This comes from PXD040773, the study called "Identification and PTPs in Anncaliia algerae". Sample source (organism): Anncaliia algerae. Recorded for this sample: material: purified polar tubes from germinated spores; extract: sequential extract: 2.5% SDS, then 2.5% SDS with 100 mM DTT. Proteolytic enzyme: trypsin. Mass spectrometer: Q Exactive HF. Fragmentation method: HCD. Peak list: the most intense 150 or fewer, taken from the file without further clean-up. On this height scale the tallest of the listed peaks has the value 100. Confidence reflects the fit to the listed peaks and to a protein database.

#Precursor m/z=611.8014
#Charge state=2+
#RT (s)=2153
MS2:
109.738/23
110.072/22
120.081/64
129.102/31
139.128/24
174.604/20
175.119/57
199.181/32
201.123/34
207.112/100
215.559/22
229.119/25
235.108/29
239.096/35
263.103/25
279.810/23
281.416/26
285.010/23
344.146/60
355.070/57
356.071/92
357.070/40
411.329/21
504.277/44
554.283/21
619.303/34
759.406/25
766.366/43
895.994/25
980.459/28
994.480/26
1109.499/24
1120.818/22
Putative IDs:
* IDDLFDSLER, 0.99
PTMs: none | Molecular formula: C53H83N13O20 | Mass error: +0.4 ppm | Cleavages seen: 7 of 9 | Taxon: Anncaliia algerae | Neutral mass: 1221.588 Da | Stretches of unproven order: S7-E9
What each peak is: 120.08 F immonium; 175.12 y1; 201.12 a2; 229.12 b2; 344.15 b3; 504.28 y4; 619.30 y5; 766.37 y6; 994.48 y8; 1109.50 y9